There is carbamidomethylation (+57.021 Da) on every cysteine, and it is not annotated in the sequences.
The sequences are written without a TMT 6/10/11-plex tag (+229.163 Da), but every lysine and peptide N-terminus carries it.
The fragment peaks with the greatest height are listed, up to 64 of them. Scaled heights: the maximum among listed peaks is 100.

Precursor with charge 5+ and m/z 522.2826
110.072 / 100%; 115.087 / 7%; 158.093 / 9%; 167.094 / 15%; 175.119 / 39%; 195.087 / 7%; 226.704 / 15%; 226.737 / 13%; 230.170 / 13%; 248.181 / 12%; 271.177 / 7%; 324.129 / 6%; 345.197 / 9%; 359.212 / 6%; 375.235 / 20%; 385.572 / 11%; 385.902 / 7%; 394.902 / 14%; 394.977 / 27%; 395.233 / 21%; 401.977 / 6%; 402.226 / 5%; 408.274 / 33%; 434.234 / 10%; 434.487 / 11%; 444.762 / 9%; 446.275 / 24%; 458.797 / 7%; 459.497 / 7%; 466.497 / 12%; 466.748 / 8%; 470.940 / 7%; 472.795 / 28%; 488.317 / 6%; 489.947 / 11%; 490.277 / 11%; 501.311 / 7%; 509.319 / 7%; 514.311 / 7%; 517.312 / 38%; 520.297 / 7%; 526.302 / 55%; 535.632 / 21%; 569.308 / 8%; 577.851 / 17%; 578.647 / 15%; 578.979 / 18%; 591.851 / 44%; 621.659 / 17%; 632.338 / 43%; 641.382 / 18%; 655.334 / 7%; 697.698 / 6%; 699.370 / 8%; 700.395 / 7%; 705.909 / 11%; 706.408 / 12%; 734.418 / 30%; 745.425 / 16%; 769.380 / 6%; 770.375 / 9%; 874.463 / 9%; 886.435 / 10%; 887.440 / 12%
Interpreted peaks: 175.119 -> y1; 375.235 -> y3; 446.275 -> y4; 517.312 -> y5; 632.338 -> y6; 745.425 -> y7; 874.463 -> y8; 408.274 -> b3++; 472.795 -> b4++; 591.851 -> b6++; 394.902 -> b6+++; 641.382 -> b7++; 705.909 -> b8++; 470.940 -> b8+++; 734.418 -> b9++; 489.947 -> b9+++; 535.632 -> b10+++; 578.647 -> b11+++; 621.659 -> b12+++; 697.698 -> b14+++; 158.093 -> y1-NH3; 271.177 -> y2-NH3; 514.311 -> b5-H2O++; 167.094 -> int. GH-CO; 195.087 -> int. GH; 324.129 -> int. EGH; 110.072 -> imm H; 230.170 -> whole tag; 490.277 -> b9+++ isotope; 578.979 -> b11+++ isotope; 706.408 -> b8++ isotope
Best candidate: KIDETHVEGHEELDAASLR
ID confidence: 90%
Formula: C106[13C]8H185N29[15N]2O38; Monoisotopic mass: 2606.3706 Da; Mass error: +2.3 ppm; Explained intensity: 64%; Backbone bonds with an ion: 14 of 18; Precursor neutral mass: 2606.377 Da; Residues whose order the peaks leave open: K1-D3, T5-H6, S17-L18

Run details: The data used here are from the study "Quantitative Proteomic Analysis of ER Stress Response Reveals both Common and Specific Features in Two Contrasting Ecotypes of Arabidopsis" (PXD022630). The biological material was derived from Arabidopsis thaliana. Sample details: material: whole seedlings. Proteolytic enzyme: trypsin. Note that the data were acquired on Q Exactive with HCD fragmentation.